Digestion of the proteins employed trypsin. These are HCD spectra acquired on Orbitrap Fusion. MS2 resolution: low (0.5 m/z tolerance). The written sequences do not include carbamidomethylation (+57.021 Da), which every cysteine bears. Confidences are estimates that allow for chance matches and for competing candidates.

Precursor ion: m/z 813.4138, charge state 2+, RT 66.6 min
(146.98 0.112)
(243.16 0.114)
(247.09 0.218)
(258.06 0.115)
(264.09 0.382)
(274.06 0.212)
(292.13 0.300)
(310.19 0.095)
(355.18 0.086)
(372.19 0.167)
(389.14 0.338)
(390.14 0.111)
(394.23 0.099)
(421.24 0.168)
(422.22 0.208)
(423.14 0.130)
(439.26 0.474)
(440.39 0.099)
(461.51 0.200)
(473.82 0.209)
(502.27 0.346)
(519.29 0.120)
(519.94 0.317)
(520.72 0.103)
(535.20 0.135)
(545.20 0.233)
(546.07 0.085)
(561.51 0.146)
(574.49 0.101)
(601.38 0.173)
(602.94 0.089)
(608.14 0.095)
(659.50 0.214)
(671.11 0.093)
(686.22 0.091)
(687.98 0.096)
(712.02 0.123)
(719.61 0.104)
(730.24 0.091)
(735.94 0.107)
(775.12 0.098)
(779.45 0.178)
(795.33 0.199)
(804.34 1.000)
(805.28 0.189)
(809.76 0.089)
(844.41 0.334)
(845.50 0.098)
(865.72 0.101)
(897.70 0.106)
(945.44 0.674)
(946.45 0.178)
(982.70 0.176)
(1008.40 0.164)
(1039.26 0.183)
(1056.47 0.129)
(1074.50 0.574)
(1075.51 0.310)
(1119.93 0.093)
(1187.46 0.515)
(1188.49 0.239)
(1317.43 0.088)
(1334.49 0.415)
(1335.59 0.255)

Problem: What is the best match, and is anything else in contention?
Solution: QYFLETNEVINQK [99%]

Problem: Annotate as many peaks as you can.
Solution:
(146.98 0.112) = y(1)
(243.16 0.114) = none
(247.09 0.218) = none
(258.06 0.115) = y(2)-NH3
(264.09 0.382) = a(2)
(274.06 0.212) = b(2)-H2O
(292.13 0.300) = b(2)
(310.19 0.095) = none
(355.18 0.086) = none
(372.19 0.167) = y(3)-NH3
(389.14 0.338) = y(3)
(390.14 0.111) = y(3) isotope
(394.23 0.099) = none
(421.24 0.168) = b(3)-H2O
(422.22 0.208) = b(3)-NH3
(423.14 0.130) = none
(439.26 0.474) = b(3)
(440.39 0.099) = b(3) isotope
(461.51 0.200) = none
(473.82 0.209) = none
(502.27 0.346) = y(4)
(519.29 0.120) = none
(519.94 0.317) = none
(520.72 0.103) = none
(535.20 0.135) = b(4)-NH3
(545.20 0.233) = none
(546.07 0.085) = none
(561.51 0.146) = none
(574.49 0.101) = none
(601.38 0.173) = y(5)
(602.94 0.089) = none
(608.14 0.095) = none
(659.50 0.214) = none
(671.11 0.093) = none
(686.22 0.091) = none
(687.98 0.096) = none
(712.02 0.123) = none
(719.61 0.104) = none
(730.24 0.091) = y(6)
(735.94 0.107) = none
(775.12 0.098) = none
(779.45 0.178) = none
(795.33 0.199) = none
(804.34 1.000) = precursor-H2O++
(805.28 0.189) = none
(809.76 0.089) = none
(844.41 0.334) = y(7)
(845.50 0.098) = y(7) isotope
(865.72 0.101) = none
(897.70 0.106) = none
(945.44 0.674) = y(8)
(946.45 0.178) = y(8) isotope
(982.70 0.176) = none
(1008.40 0.164) = b(8)-NH3
(1039.26 0.183) = none
(1056.47 0.129) = y(9)-H2O
(1074.50 0.574) = y(9)
(1075.51 0.310) = y(9) isotope
(1119.93 0.093) = none
(1187.46 0.515) = y(10)
(1188.49 0.239) = y(10) isotope
(1317.43 0.088) = none
(1334.49 0.415) = y(11)
(1335.59 0.255) = y(11) isotope

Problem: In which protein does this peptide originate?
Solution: Triosephosphate isomerase (tpiA, D6GSK7), residues 99 to 111.